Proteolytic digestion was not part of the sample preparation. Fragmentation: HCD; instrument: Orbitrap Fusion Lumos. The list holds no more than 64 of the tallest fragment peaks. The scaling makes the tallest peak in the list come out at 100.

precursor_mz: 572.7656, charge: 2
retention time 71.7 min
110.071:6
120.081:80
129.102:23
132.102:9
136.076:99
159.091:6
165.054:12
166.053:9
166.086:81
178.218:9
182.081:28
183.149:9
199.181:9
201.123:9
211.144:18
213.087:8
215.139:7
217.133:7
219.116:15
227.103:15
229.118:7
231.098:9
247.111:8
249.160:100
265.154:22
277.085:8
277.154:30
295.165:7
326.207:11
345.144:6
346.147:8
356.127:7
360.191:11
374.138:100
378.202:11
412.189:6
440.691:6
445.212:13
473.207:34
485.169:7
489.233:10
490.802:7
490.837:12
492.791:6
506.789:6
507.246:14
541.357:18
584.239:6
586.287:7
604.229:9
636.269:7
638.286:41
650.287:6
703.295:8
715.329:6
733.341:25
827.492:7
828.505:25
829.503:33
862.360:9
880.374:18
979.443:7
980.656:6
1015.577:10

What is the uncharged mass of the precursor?
It is 1143.517 Da, since (m/z − 1.00728) × 2 gives that value.

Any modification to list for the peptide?
Yes, the peptide carries oxidation on M7.

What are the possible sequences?
YITEPEM[Oxidation]VF
P(correct): 0.99

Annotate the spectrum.
Imm-F = 120.08 | Imm-Y = 136.08 | y1 = 166.09 | int TE-H2O = 213.09 | int IT = 215.14 | int M[Oxidation]V-CO = 219.12 | int EP = 227.10 | int TE = 231.10 | int M[Oxidation]V = 247.11 | a2 = 249.16 | y2 = 265.15 | int EM[Oxidation] = 277.09 | b2 = 277.15 | int PEM[Oxidation]-H2O = 356.13 | b3-H2O = 360.19 | int PEM[Oxidation] = 374.14 | b3 = 378.20 | y3 = 412.19 | int PEM[Oxidation]V = 473.21 | b4-H2O = 489.23 | b4 = 507.25 | b5-H2O = 586.29 | y5 = 638.29 | b6-H2O = 715.33 | b6 = 733.34 | b7-H2O = 862.36 | b7 = 880.37 | b8 = 979.44

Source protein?
G-rich sequence factor 1 (GRSF1, Q12849), residues 349 to 357.